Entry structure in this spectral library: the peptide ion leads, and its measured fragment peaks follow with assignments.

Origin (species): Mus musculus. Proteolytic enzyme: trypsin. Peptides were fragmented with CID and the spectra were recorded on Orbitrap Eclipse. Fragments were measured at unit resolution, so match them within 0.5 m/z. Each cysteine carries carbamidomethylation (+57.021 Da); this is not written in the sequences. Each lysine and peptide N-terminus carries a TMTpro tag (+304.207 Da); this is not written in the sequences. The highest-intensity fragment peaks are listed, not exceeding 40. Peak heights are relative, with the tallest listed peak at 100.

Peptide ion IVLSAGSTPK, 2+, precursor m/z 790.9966
| 390.5 | 8.6 | "a1",
| 418.3 | 30.2 | "b1",
| 451.2 | 9.1 | "y1",
| 517.7 | 27.6 | "b2",
| 548.5 | 66.5 | "y2",
| 561.0 | 11.5 |,
| 630.7 | 30.8 | "b3",
| 631.8 | 5.6 | "b3 13C",
| 649.5 | 10.9 | "y3",
| 717.7 | 16.9 | "b4",
| 736.5 | 7.0 | "y4",
| 738.5 | 6.8 |,
| 756.1 | 100.0 |,
| 759.4 | 11.1 |,
| 769.1 | 9.7 |,
| 770.5 | 14.6 | "b5-18",
| 771.2 | 7.9 |,
| 773.1 | 26.1 |,
| 775.0 | 12.5 |,
| 782.3 | 16.8 | "p-18^2+",
| 845.8 | 6.3 | "b6",
| 864.7 | 17.1 | "y6",
| 918.8 | 7.2 |,
| 932.8 | 13.5 | "b7",
| 951.6 | 28.9 | "y7",
| 959.5 | 7.7 |,
| 960.5 | 10.3 |,
| 963.6 | 6.6 |,
| 986.6 | 12.0 |,
| 1015.8 | 19.3 | "b8-18",
| 1033.8 | 27.1 | "b8",
| 1062.6 | 8.4 |,
| 1064.7 | 33.2 | "y8",
| 1105.5 | 5.5 |,
| 1130.8 | 9.3 | "b9",
| 1163.9 | 36.3 | "y9",
| 1349.9 | 10.3 |,
| 1421.0 | 72.6 |,
| 1421.8 | 10.8 |,
| 1424.9 | 11.8 |
How sure: very strong

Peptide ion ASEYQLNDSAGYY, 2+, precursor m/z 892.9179
| 376.3 | 3.0 | "b1",
| 402.2 | 5.9 | "y3",
| 548.3 | 2.9 |,
| 592.3 | 2.9 | "b3",
| 647.9 | 4.8 |,
| 656.8 | 5.3 |,
| 683.4 | 24.5 |,
| 692.5 | 6.8 |,
| 693.3 | 3.9 |,
| 712.1 | 7.4 |,
| 720.9 | 76.6 |,
| 722.2 | 6.3 |,
| 755.5 | 4.6 | "b4",
| 771.4 | 3.2 | "y7-18",
| 788.3 | 9.6 |,
| 789.3 | 9.5 |,
| 793.3 | 6.2 |,
| 793.9 | 5.8 |,
| 798.5 | 3.1 |,
| 802.1 | 7.7 |,
| 802.5 | 100.0 |,
| 802.9 | 7.2 |,
| 803.4 | 4.2 |,
| 860.9 | 4.2 |,
| 871.8 | 3.0 |,
| 875.3 | 9.6 |,
| 883.7 | 11.7 |,
| 996.6 | 16.6 | "b6",
| 997.4 | 3.3 | "b6 13C",
| 1009.8 | 4.1 |,
| 1030.7 | 3.1 | "y9",
| 1110.7 | 7.4 | "b7",
| 1225.7 | 9.8 | "b8",
| 1237.2 | 4.5 |,
| 1237.7 | 4.5 |,
| 1312.6 | 7.6 | "b9",
| 1367.8 | 3.4 |,
| 1383.7 | 15.6 | "b10",
| 1440.8 | 10.7 | "b11",
| 1624.7 | 3.1 |
How sure: very strong